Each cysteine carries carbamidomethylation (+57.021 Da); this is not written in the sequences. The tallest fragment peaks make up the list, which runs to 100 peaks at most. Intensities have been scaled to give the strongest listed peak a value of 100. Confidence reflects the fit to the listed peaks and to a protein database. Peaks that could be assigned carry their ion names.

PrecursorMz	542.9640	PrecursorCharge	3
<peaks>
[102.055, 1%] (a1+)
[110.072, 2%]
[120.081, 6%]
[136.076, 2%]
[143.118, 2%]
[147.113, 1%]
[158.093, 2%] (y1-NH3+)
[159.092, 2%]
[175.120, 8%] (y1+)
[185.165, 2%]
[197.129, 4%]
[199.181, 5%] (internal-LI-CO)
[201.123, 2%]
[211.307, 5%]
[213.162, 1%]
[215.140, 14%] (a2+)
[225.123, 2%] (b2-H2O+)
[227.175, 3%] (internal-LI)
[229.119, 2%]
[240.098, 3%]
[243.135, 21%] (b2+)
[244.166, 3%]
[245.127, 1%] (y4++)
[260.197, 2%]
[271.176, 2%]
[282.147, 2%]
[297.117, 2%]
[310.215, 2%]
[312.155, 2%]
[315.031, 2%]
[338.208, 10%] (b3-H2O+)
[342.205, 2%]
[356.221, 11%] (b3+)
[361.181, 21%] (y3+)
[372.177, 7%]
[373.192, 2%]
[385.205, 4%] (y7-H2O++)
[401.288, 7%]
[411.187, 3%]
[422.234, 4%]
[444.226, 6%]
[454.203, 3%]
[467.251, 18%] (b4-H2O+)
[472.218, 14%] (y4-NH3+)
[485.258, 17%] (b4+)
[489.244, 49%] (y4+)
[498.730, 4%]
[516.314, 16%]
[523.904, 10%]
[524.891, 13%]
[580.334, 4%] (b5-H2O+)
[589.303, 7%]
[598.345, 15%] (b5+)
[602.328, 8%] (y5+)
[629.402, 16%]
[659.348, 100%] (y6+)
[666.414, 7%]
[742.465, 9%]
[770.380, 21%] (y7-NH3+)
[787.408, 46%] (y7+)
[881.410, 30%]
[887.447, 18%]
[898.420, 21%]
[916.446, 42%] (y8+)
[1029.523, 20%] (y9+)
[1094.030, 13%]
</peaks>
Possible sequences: {"ELIELLEQGLQGER": "confident"}
PTMs: none
Error: +4.7 ppm
Matched intensity: 65%
Bonds covered: 11 of 13
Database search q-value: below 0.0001
Organism: Toxoplasma gondii
Measured neutral mass: 1625.870 Da

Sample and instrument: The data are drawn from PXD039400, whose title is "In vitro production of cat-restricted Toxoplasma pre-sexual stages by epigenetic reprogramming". The study covers Homo sapiens and Toxoplasma gondii RH. Sample details: strain: RH AP2XII-1 mAID / AP2XI-2 mAID; material: infected human foreskin fibroblast cells; genotype: AP2XII-1 and AP2XI-2 conditional double knockdown (auxin-inducible degron); treatment: indole-3-acetic acid (AP2 depletion); time: 48 h; medium: DMEM with 10% fetal bovine serum. Protein digestion was performed with trypsin. Instrument = Q Exactive HF.